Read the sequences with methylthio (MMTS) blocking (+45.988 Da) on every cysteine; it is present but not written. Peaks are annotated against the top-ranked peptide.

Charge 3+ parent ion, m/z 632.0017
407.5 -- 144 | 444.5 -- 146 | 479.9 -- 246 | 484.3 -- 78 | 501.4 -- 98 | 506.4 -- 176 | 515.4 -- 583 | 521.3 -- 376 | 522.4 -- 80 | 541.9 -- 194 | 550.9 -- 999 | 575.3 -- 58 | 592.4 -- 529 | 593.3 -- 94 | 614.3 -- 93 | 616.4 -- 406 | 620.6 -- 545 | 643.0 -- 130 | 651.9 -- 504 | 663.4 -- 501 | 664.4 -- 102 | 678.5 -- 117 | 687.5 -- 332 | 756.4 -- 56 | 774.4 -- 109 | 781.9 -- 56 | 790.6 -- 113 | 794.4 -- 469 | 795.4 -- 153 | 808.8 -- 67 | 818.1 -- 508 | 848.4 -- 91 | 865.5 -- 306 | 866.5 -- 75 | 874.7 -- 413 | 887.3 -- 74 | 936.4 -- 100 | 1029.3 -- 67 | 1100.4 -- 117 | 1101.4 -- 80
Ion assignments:
444.5: b8²⁺
479.9: b9²⁺
484.3: b4-NH3
501.4: b4
506.4: b10-H2O²⁺
515.4: b10²⁺
521.3: y4
522.4: y4 M+1
541.9: b11-H2O²⁺
550.9: b11²⁺
575.3: y5-NH3
592.4: y5
593.3: y5 M+1
616.4: b12²⁺
643.0: b13-H2O²⁺
651.9: b13²⁺
663.4: y6
664.4: y6 M+1
678.5: b14-H2O²⁺
687.5: b14²⁺
756.4: b7-H2O
774.4: b7
790.6: y15²⁺
794.4: y7
795.4: y7 M+1
808.8: b16-H2O²⁺
818.1: b16²⁺
848.4: y8-NH3
865.5: y8
866.5: y8 M+1
874.7: b17²⁺
936.4: y9
Match: QSVWSSVLAAAMAANFLK [secure]
Modifications: none | Calculated monoisotopic mass: 1892.9819 Da | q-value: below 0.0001 | Protein match: Dihydropteridine reductase (BEMITA_LOCUS10921, A0A9P0AJ48) | Protein's organism: Bemisia tabaci | Measured neutral mass: 1892.983 Da

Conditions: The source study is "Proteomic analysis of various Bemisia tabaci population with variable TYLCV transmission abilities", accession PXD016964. The sample is from Bemisia tabaci. Recorded for this sample: material: whole adult insects; medium: cotton seedlings. Proteins were subjected to digestion with trypsin. The measurements were made on LTQ Orbitrap Velos. The fragment scans are low resolution (about ±0.5 m/z).